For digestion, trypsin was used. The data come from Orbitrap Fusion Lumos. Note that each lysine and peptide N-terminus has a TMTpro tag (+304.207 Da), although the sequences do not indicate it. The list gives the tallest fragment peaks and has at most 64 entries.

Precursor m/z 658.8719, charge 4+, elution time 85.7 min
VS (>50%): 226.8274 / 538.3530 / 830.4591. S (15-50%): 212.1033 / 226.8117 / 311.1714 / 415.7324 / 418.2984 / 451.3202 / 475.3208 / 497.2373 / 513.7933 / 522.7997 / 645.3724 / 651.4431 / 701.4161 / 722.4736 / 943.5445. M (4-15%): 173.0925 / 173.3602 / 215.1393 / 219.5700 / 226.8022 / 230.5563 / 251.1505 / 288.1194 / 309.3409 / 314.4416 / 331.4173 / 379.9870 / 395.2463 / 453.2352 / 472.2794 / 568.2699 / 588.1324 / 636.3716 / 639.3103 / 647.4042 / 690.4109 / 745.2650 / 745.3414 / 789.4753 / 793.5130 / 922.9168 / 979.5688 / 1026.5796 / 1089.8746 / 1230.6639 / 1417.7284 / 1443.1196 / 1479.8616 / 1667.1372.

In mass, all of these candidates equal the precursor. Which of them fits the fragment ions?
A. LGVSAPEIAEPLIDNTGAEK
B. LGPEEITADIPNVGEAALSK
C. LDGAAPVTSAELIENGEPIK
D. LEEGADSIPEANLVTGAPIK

B
Count the b and y ions that match: 3 for A, 13 for B, 2 for C and 2 for D.

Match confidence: 99%
Peak labels:
830.46 → b5
538.35 → y2
451.32 → y1
701.42 → b4
475.32 → b2
651.44 → y3
645.37 → y10²⁺
418.30 → b1
212.10 → internal-PN
722.47 → y4
943.54 → b6
311.17 → internal-PNV
497.24 → internal-PNVGE
288.12 → internal-TAD
979.57 → y7
1230.66 → b9
793.51 → y5
568.27 → internal-PNVGEA
215.14 → internal-IT
173.09 → internal-TA
636.37 → y10-H2O²⁺
1026.58 → b7-H2O